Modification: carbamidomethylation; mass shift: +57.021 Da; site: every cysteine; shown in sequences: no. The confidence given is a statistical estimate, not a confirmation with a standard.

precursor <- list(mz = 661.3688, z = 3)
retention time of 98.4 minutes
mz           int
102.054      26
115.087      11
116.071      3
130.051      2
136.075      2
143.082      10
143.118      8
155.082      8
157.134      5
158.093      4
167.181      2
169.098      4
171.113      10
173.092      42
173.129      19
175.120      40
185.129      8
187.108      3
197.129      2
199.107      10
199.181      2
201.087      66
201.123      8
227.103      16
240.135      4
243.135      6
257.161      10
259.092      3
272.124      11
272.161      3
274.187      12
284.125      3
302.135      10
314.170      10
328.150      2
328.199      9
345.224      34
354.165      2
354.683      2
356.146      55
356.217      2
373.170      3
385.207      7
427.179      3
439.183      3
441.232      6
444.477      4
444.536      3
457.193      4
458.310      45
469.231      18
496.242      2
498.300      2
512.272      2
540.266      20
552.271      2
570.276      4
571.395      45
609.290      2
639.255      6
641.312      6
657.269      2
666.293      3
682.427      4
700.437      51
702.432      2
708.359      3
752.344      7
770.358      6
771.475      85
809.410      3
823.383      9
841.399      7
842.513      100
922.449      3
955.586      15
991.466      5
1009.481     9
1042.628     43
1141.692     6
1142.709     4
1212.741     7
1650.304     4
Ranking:
* AETPEEIAVSIAAELIAVR (confidence 0.99)
Mass error: +5.7 ppm
Bond coverage: 15 of 18
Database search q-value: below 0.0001
Protein: Xanthine dehydrogenase accessory protein XdhC (HMPREF9195_01585, A0AA87NQC5)
Protein positions: 266-284
Observed mass: 1981.085 Da
Order taken from the database: A1-E2, P4-E6
Peak identities: 102.054 (imm(E)) | 115.087 (int(AA-CO)) | 143.082 (int(AA)) | 143.118 (int(AV-CO)) | 157.134 (int(IA-CO)) | 158.093 (y1-NH3) | 169.098 (int(VS-H2O)) | 171.113 (int(AV)) | 173.092 (a2) | 173.129 (int(SI-CO)) | 175.120 (y1) | 185.129 (int(IA)) | 187.108 (int(VS)) | 199.107 (int(TP)) | 201.087 (b2) | 201.123 (int(SI)) | 227.103 (int(PE)) | 243.135 (int(EI)) | 257.161 (y2-NH3) | 259.092 (int(EE)) | 272.124 (int(AAE)) | 272.161 (int(SIA)) | 274.187 (y2) | 284.125 (b3-H2O) | 302.135 (b3) | 314.170 (int(EIA)) | 328.150 (int(ETP)) | 328.199 (y3-NH3) | 345.224 (y3) | 356.146 (int(PEE)) | 356.217 (int(ELI)) | 385.207 (int(IAAE)) | 457.193 (int(ETPE)) | 458.310 (y4) | 469.231 (int(PEEI)) | 540.266 (int(PEEIA)) | 571.395 (y5) | 639.255 (b6-H2O) | 657.269 (b6) | 682.427 (y6-H2O) | 700.437 (y6) | 752.344 (b7-H2O) | 770.358 (b7) | 771.475 (y7) | 823.383 (b8-H2O) | 841.399 (b8) | 842.513 (y8) | 922.449 (b9-H2O) | 955.586 (y9) | 1009.481 (b10-H2O) | 1042.628 (y10) | 1141.692 (y11) | 1212.741 (y12)

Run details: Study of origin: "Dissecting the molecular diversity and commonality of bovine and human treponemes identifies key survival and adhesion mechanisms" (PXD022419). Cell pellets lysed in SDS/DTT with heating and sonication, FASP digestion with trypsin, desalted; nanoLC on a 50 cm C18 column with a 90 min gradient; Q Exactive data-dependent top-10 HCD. Sample details: material: cell pellet. The digest was prepared with trypsin. Instrument: Q Exactive.